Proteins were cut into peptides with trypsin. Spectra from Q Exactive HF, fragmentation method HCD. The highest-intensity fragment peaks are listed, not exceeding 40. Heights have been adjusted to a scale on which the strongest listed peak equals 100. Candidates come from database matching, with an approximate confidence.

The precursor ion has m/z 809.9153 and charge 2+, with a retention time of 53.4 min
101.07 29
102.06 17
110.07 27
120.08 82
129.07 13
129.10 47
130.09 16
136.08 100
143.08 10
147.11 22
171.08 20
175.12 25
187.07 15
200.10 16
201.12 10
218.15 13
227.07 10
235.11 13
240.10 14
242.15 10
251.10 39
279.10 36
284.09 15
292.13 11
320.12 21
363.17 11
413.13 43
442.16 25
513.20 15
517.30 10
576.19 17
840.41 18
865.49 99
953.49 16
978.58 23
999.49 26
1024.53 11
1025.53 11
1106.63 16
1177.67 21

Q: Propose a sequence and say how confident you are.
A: DYYAQLPTHLLER
Certainty: confident, 99%
Also possible: none

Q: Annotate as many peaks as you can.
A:
175.12  y1
865.49  y7
978.58  y8
1106.63  y9
1177.67  y10
279.10  b2
442.16  b3
513.20  b4
251.10  a2
200.10  internal AQ
235.11  internal YA
242.15  internal QL
363.17  internal YAQ
101.07  Q immonium
102.06  E immonium
110.07  H immonium
136.08  Y immonium

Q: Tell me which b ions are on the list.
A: b2, b3 and b4.

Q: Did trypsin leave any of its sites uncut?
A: There are none.

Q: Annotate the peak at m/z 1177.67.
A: The peak at m/z 1177.67 comes from y10, that is, the last 10 residues (AQLPTHLLER), charge 1+.